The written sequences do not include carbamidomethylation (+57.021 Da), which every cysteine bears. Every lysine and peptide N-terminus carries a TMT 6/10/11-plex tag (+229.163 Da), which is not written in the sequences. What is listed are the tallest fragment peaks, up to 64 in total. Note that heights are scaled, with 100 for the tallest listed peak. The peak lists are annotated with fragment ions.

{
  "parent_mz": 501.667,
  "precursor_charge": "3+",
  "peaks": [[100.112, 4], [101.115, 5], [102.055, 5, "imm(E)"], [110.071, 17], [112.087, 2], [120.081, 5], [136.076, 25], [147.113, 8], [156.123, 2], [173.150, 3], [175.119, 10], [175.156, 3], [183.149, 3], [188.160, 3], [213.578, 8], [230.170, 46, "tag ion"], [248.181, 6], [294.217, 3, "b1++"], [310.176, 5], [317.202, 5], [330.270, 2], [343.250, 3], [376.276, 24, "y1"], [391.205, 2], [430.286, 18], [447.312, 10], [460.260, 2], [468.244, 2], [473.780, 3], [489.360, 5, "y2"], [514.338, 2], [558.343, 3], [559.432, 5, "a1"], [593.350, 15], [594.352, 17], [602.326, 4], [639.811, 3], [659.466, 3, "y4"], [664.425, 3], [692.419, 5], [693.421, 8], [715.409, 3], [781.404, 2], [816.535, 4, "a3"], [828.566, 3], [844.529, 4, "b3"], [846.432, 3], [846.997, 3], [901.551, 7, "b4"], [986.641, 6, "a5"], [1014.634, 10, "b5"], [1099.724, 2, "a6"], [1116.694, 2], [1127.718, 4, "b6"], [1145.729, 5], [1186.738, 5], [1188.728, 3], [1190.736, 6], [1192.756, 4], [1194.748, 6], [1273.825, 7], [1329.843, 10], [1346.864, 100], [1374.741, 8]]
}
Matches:
* KQEGLLK: 0.90
PTMs: only the fixed ones
Elemental formula: C60[13C]12H126N13[15N]3O17
Bond coverage: 5 of 6
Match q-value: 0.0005
From protein: Programmed cell death 6-interacting protein (PDCD6IP, Q8WUM4)
Neutral mass: 1501.979 Da
Order not fixed by the main ion series: Q2-E3

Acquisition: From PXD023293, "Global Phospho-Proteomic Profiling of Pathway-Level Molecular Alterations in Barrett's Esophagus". The analysed material came from Homo sapiens. Experimental condition: material: esophageal biopsy; multiplexed: Barrett's esophagus, paired adjacent normal and non-Barrett's control biopsies. Digest: trypsin. Instrument for these spectra: Q Exactive HF-X. Fragment peaks have been charge-reduced to 1+ wherever their charge could be determined.